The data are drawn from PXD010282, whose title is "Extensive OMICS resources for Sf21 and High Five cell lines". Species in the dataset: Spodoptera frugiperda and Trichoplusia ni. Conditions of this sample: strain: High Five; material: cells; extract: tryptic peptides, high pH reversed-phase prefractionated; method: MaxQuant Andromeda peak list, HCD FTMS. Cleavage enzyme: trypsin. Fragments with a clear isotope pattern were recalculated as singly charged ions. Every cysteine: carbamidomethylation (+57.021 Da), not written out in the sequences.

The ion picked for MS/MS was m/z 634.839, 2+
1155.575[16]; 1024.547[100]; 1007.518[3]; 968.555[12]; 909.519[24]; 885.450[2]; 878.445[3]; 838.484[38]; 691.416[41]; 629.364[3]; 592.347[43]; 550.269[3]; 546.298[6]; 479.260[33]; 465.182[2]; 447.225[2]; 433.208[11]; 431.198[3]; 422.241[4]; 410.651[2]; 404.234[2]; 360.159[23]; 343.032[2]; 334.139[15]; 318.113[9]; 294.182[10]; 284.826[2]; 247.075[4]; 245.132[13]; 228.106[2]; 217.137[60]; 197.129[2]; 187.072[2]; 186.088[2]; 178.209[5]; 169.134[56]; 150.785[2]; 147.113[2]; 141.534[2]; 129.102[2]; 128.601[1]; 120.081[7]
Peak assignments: 147.113 = y1+, 294.182 = y2+, 422.241 = y3+, 479.260 = y4+, 592.347 = y5+, 691.416 = y6+, 838.484 = y7+, 909.519 = y8+, 1024.547 = y9+, 245.132 = b2+, 360.159 = b3+, 431.198 = b4+, 129.102 = y1-H2O+, 1007.518 = y9-NH3+, 217.137 = a2+, 186.088 = GQ internal, 187.072 = DA internal, 247.075 = MD internal, 318.113 = MDA internal, 334.139 = DAF internal, 433.208 = DAFV internal, 465.182 = MDAF internal, 120.081 = Imm-F
Top hit: LMDAFVLGQFK (almost certain)
Modified residues: none; Chemical formula: C60H93N13O15S; Theoretical neutral mass: 1267.6635 Da; Share of listed intensity explained: 79%; Protein: 60 kDa SS-A/Ro ribonucleoprotein homolog (LOC113494479, A0A7E5VK22); Residues: 624-634; Species: Trichoplusia ni; Precursor neutral mass: 1267.663 Da; Residues the ladder does not order: L1-M2